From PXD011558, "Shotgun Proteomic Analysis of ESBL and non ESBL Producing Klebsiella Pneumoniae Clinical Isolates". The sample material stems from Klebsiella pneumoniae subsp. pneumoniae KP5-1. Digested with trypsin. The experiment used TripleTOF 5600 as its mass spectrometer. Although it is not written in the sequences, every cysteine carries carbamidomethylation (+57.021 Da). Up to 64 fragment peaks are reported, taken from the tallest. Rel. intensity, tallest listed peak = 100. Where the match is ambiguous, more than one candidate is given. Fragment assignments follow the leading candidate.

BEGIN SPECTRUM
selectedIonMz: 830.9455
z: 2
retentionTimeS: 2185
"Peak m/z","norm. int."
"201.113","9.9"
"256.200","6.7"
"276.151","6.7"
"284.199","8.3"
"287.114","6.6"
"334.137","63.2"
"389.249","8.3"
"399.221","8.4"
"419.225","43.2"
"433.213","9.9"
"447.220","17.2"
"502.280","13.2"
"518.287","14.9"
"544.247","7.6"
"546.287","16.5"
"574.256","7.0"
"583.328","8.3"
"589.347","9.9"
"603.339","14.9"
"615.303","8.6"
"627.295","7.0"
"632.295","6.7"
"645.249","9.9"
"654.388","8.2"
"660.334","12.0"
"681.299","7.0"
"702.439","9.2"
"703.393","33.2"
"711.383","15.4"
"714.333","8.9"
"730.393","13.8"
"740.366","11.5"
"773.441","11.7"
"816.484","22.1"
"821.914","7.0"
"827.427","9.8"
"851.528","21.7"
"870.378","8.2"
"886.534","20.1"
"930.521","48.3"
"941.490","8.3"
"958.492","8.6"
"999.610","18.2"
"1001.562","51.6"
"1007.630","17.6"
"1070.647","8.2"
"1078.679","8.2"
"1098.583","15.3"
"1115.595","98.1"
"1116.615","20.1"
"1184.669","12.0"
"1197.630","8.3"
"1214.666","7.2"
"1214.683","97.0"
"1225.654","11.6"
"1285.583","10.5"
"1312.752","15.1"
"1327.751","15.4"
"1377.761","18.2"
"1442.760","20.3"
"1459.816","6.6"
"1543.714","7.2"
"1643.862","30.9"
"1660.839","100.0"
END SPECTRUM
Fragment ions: 1115.595 [y10+]; 334.137 [b3+]; 1001.562 [y9+]; 930.521 [y8+]; 419.225 [a4+]; 703.393 [y6+]; 816.484 [y7+]; 1442.760 [y13+]; 1116.615 [y10+ isotope]; 447.220 [b4+]; 546.287 [b5+]; 1327.751 [y12+]; 1098.583 [y10-NH3+]; 518.287 [a5+]; 660.334 [b6+]; 589.347 [y5+]; 714.333 [b7-NH3+]; 958.492 [b9+]; 399.221 [internal ADIV]; 1197.630 [y11-NH3+]; 1214.666 [y11+]; 276.151 [y2+]
Candidate peptides:
1) FADIVNANINSLLEK [0.99]
Modified residues: none; Monoisotopic mass: 1659.8832 Da; Intensity explained: 46%; Residues the ladder does not order: F1-A2, S11-L13, E14-K15